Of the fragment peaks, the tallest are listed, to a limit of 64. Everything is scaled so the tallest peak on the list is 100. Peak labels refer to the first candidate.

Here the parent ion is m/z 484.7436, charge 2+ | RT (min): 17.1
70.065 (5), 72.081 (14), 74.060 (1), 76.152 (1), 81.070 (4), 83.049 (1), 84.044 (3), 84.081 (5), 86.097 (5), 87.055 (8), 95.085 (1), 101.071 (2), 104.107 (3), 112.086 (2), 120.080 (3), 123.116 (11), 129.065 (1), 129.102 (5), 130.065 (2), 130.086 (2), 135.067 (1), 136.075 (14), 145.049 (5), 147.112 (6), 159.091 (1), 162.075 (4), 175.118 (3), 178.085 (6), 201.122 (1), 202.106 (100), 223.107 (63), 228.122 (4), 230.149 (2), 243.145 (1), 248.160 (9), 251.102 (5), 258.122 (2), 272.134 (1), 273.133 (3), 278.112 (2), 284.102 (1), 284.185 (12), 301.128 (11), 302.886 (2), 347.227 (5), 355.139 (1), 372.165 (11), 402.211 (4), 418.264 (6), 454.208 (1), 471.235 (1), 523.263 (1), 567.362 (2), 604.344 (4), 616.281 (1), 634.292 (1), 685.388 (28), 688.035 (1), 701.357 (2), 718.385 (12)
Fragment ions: 147.112 = y1 +K | 248.160 = y2 +T | 347.227 = y3 +V | 418.264 = y4 +A | 604.344 = y5 +W | 718.385 = y6 +N | 251.102 = b2 +SY | 129.102 = y1-H2O | 130.086 = y1-NH3 | 230.149 = y2-H2O | 201.122 = y4-NH3^2 | 701.357 = y6-NH3 | 223.107 = a2 | 372.165 = int NWA | 471.235 = int NWAV | 72.081 = imm(V) | 74.060 = imm(T) | 84.081 = imm(K-NH3) | 87.055 = imm(N) | 136.075 = imm(Y) | 159.091 = imm(W)
Peptide matches:
1. SYNWAVTK, 0.99
PTMs: none; Molecular formula: C45H65N11O13; Calculated monoisotopic mass: 967.4763 Da; Error: -3.8 ppm; Matched intensity: 43%; Protein's organism: Mus musculus; Measured neutral mass: 967.473 Da; Stretches of unproven order: S1-Y2

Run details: Biological source: Mus musculus. Conditions of this sample: genotype: wild type; treatment: anti-DBT antibody pull-down. Proteolytic enzyme: trypsin. Spectra were acquired by HCD fragmentation; the instrument was Q Exactive.